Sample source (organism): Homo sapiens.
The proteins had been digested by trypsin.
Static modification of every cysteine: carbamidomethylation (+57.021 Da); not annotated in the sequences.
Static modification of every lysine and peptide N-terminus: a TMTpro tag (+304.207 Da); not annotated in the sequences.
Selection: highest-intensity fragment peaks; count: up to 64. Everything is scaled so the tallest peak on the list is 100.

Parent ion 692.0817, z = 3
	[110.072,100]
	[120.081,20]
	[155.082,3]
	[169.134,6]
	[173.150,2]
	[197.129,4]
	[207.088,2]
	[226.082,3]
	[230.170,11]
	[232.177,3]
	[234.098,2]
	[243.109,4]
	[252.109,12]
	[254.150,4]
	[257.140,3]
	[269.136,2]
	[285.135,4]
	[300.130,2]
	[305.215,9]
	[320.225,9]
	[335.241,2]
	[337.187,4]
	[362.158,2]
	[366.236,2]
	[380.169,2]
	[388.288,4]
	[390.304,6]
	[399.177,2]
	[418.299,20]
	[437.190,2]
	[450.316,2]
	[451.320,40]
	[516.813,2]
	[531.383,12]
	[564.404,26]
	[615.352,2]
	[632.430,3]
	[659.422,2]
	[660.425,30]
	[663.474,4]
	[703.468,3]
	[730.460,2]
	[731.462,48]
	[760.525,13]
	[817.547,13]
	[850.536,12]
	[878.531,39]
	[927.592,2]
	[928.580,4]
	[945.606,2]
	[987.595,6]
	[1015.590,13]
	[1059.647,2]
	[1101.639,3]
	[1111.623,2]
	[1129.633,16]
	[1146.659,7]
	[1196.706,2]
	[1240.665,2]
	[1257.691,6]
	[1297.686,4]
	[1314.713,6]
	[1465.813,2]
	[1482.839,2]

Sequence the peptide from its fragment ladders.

A precursor at m/z 692.0817 with charge 3+ means a neutral mass of 2073.223 Da.

Reading the y ions from the C-terminus, with water plus a proton (19.018) as the start:
y1 451.320: +432.302 = K(+304.21)
y2 564.404: +113.084 = L/I
y3 663.474: +99.070 = V
y4 760.525: +97.051 = P
y5 817.547: +57.022 = G
y6 945.606: +128.059 = Q
y7 1059.647: +114.041 = N
y8 1196.706: +137.059 = H
MH+ - last y ion: 877.52 = a stretch of undetermined residues

Beginning at a proton (1.007), read the b ions from the N-terminus:
b1 418.299: +417.292 = L/I with the terminal +304.21
b2 531.383: +113.084 = L/I
b3 660.425: +129.042 = E
b4 731.462: +71.037 = A
b5 878.531: +147.069 = F
b6 1015.590: +137.059 = H
b7 1129.633: +114.043 = N
b8 1257.691: +128.058 = Q
b9 1314.713: +57.022 = G

The peptide matched here is LLEAFHNQGPVIK; its mass is calculated as 2073.223 Da. The ladders do not distinguish L from I.

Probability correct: 99%
Assigned peaks: 110.072: imm H | 120.081: imm F | 155.082: internal GP | 169.134: internal PV-CO | 197.129: internal PV | 243.109: internal NQ | 252.109: internal HN | 254.150: internal GPV | 257.140: internal FH-CO | 285.135: internal FH | 300.130: internal NQG | 305.215: cleaved tag | 380.169: internal HNQ | 390.304: a1 | 399.177: internal FHN | 418.299: b1 | 437.190: internal HNQG | 451.320: y1 | 531.383: b2 | 564.404: y2 | 632.430: a3 | 660.425: b3 | 663.474: y3 | 703.468: a4 | 731.462: b4 | 760.525: y4 | 817.547: y5 | 850.536: a5 | 878.531: b5 | 928.580: y6-NH3 | 945.606: y6 | 987.595: a6 | 1015.590: b6 | 1059.647: y7 | 1101.639: a7 | 1111.623: b7-H2O | 1129.633: b7 | 1196.706: y8 | 1240.665: b8-NH3 | 1257.691: b8 | 1297.686: b9-NH3 | 1314.713: b9